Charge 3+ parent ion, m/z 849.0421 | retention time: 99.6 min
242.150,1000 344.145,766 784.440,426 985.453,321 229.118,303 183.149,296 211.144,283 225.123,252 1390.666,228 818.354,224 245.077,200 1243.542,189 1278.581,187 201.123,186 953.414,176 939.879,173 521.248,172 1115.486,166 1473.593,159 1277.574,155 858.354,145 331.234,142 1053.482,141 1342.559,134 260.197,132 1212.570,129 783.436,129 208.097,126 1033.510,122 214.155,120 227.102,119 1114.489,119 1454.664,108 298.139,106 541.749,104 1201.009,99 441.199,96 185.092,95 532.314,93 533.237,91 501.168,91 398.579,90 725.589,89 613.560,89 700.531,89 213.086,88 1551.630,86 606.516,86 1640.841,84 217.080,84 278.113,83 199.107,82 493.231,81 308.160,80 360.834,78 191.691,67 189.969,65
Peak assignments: 521.248 y4, 985.453 y8, 493.231 y8 2+, 1114.489 y9 +E, 1243.542 y10 +E, 1473.593 y12 +DD, 858.354 y14 2+ +NQ, 939.879 y15 2+ +Y, 229.118 b2 +ID, 344.145 b3 +D, 201.123 a2, 441.199 internal DDLP
Sequence: IDDLPLYNQDDEEHPTESMQR (confidence 90%)
Elemental formula: C106H161N29O42S
Monoisotopic mass: 2544.1075 Da
Explained intensity: 28%
Bonds covered: 9 of 20
Protein: NADPH-dependent FMN reductase-like domain-containing protein (CT1462, Q8KCF9)
Protein positions: 41-61
Protein's organism: Chlorobaculum tepidum
Order taken from the database: I1-D2, L4-L6, N8-Q9, H14-E17, S18-R21

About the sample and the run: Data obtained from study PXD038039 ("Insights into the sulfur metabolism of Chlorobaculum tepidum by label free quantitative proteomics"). Sample origin: Chlorobaculum tepidum TLS. Experimental condition: material: whole cell lysate; time: 20 hours post incubation. Protease for the digest: trypsin. Spectra were acquired by HCD fragmentation.